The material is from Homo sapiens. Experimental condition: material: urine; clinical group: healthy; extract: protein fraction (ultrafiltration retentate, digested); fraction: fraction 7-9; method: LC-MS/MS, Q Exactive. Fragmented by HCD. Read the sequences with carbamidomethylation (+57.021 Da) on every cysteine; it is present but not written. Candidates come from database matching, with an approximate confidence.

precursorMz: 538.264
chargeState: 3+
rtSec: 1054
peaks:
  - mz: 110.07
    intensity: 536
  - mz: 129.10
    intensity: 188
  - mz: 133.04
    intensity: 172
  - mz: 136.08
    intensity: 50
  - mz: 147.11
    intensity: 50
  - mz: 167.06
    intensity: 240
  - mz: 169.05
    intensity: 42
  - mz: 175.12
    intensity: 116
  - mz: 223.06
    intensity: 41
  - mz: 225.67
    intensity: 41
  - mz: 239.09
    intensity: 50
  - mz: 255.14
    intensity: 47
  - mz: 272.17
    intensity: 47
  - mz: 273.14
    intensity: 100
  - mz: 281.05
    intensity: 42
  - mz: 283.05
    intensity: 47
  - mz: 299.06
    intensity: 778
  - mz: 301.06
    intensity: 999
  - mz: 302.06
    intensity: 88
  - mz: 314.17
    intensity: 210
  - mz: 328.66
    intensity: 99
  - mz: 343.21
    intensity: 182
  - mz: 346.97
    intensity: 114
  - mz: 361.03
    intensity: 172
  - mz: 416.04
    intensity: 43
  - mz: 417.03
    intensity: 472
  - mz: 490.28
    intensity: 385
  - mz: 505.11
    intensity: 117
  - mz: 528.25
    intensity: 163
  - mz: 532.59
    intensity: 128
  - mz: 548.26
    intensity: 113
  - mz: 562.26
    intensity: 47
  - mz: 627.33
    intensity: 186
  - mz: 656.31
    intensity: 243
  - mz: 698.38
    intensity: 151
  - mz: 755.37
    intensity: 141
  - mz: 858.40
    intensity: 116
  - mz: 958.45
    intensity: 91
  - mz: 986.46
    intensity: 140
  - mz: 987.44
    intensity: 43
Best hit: NRQEQVCAHFAPR
Estimated confidence: 99%
Theoretical neutral mass: 1611.7688 Da
Explained intensity: 46%
Backbone bonds with an ion: 9 of 12
Protein: Adhesion G protein-coupled receptor B2 (ADGRB2, O60241)
Position in protein: 84-96
Taxon: Homo sapiens
Neutral mass: 1611.770 Da
Annotation: imm H (110.07), y(4)+ (490.28), b(5)+ (656.31), y(5)++ (314.17), y(5)+ (627.33), y(3)+ (343.21), imm C(cam) (133.04), b(4)+ (528.25), y(6)+ (698.38), b(6)+ (755.37), b(8)+ (986.46), precursor-NH3+++ (532.59), y(7)+ (858.40), y(1)+ (175.12), b(5)++ (328.66), a(8)+ (958.45), y(2)+ (272.17), b(9)++ (562.26), y(2)-NH3+ (255.14)